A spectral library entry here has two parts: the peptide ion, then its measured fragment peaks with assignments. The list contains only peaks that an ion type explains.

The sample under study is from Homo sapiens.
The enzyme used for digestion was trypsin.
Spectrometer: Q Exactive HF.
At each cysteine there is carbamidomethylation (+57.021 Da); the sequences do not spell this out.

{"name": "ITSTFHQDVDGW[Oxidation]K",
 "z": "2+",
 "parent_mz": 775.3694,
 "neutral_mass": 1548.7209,
 "mass": [110.071, 120.081, 129.103, 130.087, 147.113, 187.144, 215.140, 331.178, 406.210, 500.729, 574.262, 620.306, 668.309, 718.829, 735.338, 846.361, 863.391, 1000.451, 1144.537, 1147.522, 1201.557, 1335.605],
 "h": [48.3, 19.8, 100.0, 39.5, 78.3, 36.9, 31.9, 31.7, 47.0, 24.1, 19.3, 14.4, 22.2, 22.8, 29.3, 20.7, 28.6, 44.9, 18.6, 21.3, 19.3, 29.0],
 "ion": ["imm H", "imm F", "y1-H2O+", "y1-NH3+", "y1+", "a2+", "b2+", "y2-H2O+", "y3+", "y8++", "y9++", "y5+", "y11++", "y12++", "y6+", "y7-NH3+", "y7+", "y8+", "b10+", "y9+", "b11+", "y11+"]}
Match confidence: highly likely

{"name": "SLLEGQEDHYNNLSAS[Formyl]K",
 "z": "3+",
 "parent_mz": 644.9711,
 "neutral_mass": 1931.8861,
 "mass": [110.072, 129.103, 130.087, 136.076, 147.113, 173.129, 201.124, 244.132, 262.140, 333.178, 420.209, 745.832, 761.384, 801.344, 810.355, 866.899, 924.447, 1061.508, 1176.527],
 "h": [8.7, 62.0, 7.5, 25.0, 15.7, 100.0, 35.0, 6.5, 8.7, 7.6, 11.6, 18.5, 5.5, 7.2, 14.1, 14.3, 9.3, 6.5, 5.6],
 "ion": ["imm H", "y1-H2O+", "y1-NH3+", "imm Y", "y1+", "a2+", "b2+", "y2-H2O+", "y2+", "y3+", "y4+", "y13++", "y7+", "y14-H2O++", "y14++", "y15++", "y8+", "y9+", "y10+"]}
Match confidence: highly likely

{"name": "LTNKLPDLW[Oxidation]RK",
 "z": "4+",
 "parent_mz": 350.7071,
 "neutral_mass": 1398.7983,
 "mass": [112.087, 129.102, 130.086, 147.113, 187.145, 197.128, 215.141, 286.188, 303.215, 309.691, 415.730, 457.279, 487.277, 505.291, 618.375, 733.401, 830.454],
 "h": [10.7, 100.0, 28.6, 46.9, 11.9, 32.7, 12.3, 10.2, 10.5, 23.7, 37.7, 9.7, 10.9, 28.4, 31.9, 29.6, 44.4],
 "ion": ["imm R-NH3", "y1-H2O+", "y1-NH3+", "y1+", "a2+", "b2-H2O+", "b2+", "y2-NH3+", "y2+", "y4++", "y6++", "b4+", "y3-H2O+", "y3+", "y4+", "y5+", "y6+"]}
Match confidence: highly likely

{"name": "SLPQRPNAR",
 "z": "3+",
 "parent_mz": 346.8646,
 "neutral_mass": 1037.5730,
 "mass": [112.087, 157.109, 158.093, 173.129, 175.119, 198.124, 201.123, 226.119, 229.130, 246.157, 280.160, 283.138, 285.167, 307.181, 343.172, 360.200, 362.697, 371.210, 382.220, 411.223, 419.736, 440.226, 457.252, 593.319, 596.327, 664.353, 724.386],
 "h": [4.5, 1.4, 2.8, 89.8, 13.1, 2.2, 7.8, 5.0, 2.4, 1.5, 17.8, 1.0, 1.0, 4.7, 1.1, 1.0, 6.6, 26.8, 3.2, 14.2, 100.0, 2.5, 16.7, 1.8, 5.7, 3.0, 10.5],
 "ion": ["imm R-NH3", "y1-H2O+", "y1-NH3+", "a2+", "y1+", "PQ-CO internal", "b2+", "PQ internal", "y4++", "y2+", "y7+++", "PNA internal", "QR internal", "y5++", "y3-NH3+", "y3+", "y6-NH3++", "y6++", "PQR internal", "y7-NH3++", "y7++", "y4-NH3+", "y4+", "PQRPN internal", "y5-NH3+", "PQRPNA internal", "y6-NH3+"]}
Match confidence: almost certain